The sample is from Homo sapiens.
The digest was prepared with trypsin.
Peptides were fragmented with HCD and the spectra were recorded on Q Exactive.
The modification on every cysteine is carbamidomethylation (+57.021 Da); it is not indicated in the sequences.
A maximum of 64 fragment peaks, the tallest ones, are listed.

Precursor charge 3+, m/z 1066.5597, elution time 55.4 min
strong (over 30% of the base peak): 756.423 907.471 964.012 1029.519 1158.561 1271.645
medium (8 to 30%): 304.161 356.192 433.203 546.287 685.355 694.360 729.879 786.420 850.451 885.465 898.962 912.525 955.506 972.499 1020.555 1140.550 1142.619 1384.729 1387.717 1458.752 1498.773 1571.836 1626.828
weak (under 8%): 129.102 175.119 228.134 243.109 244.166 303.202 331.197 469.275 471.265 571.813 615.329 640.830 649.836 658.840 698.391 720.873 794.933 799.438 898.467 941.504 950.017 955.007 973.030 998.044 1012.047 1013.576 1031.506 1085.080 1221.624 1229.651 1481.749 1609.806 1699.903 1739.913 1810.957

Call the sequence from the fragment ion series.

The 3+ precursor at m/z 1066.5597 corresponds to a neutral mass of 3196.657 Da.

In the y series, reading runs from the C-terminus and begins at water plus a proton (19.018):
y1 175.119: +156.101 = R
y2 304.161: +129.042 = E
y3 433.203: +129.042 = E
y4 546.287: +113.084 = L/I
y6 756.423: +210.136 = tentatively L/I + P, order unknown
y7 885.465: +129.042 = E
y8 972.499: +87.034 = S
y9 1029.519: +57.020 = G
y10 1158.561: +129.042 = E
y11 1271.645: +113.084 = L/I
y12 1384.729: +113.084 = L/I
y13 1498.773: +114.044 = N
y14 1626.828: +128.055 = Q
y15 1739.913: +113.085 = L/I
y16 1810.957: +71.044 = A
Intact peptide (MH+) less the final y ion: 1386.71 = a gap of unknown composition

The b-ion series, read from the N-terminus, with a start of 1.007 (one proton):
b ion 471.265: +470.258 = a gap of unknown composition
b ion 698.391: +227.126 = tentatively A + R, or L/I + N, or Q + V, order unknown
b ion 799.438: +101.047 = T
b ion 912.525: +113.087 = L/I
b ion 1013.576: +101.051 = T
b ion 1142.619: +129.043 = E
b ion 1229.651: +87.032 = S
b ion 1387.717: +158.066 = tentatively A + S, or G + T, order unknown
b ion 1458.752: +71.035 = A
b ion 1571.836: +113.084 = L/I
b ion 1699.903: +128.067 = Q

Combined: [gap 470.258][gap 227.126]TLTES[gap 158.066]ALQNLLEGSE[gap 210.136]LEER. These steps give only the mass of each gap. Mass does not tell L from I, so L stands for either.

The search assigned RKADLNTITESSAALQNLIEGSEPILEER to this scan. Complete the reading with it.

Gap 470.258 -> RKAD (470.260)
Gap 227.126 -> LN (227.127)
Gap 158.066 -> SA (158.069)
Gap 210.136 -> PI (210.137)
The peptide's calculated mass is 3196.658 Da.

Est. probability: 0.98
Fragment ions: 175.119 y1, 304.161 y2, 433.203 y3, 546.287 y4, 756.423 y6, 885.465 y7, 972.499 y8, 1029.519 y9, 1158.561 y10, 1271.645 y11, 1384.729 y12, 1498.773 y13, 1626.828 y14, 1739.913 y15, 1810.957 y16, 941.504 y17(2+), 471.265 b4, 698.391 b6, 799.438 b7, 912.525 b8, 1013.576 b9, 1142.619 b10, 571.813 b10(2+), 1229.651 b11, 615.329 b11(2+), 658.840 b12(2+), 1387.717 b13, 694.360 b13(2+), 1458.752 b14, 729.879 b14(2+), 1571.836 b15, 786.420 b15(2+), 1699.903 b16, 850.451 b16(2+), 907.471 b17(2+), 964.012 b18(2+), 1020.555 b19(2+), 1085.080 b20(2+), 1221.624 b23(2+), 1140.550 y10-18, 1481.749 y13-17, 1609.806 y14-17, 649.836 b12-18(2+), 685.355 b13-18(2+), 720.873 b14-18(2+), 898.467 b17-18(2+), 898.962 b17-17(2+), 955.007 b18-18(2+), 955.506 b18-17(2+), 1012.047 b19-17(2+), 228.134 internal LN, 243.109 internal QN, 356.192 internal LQN, 469.275 internal LQNL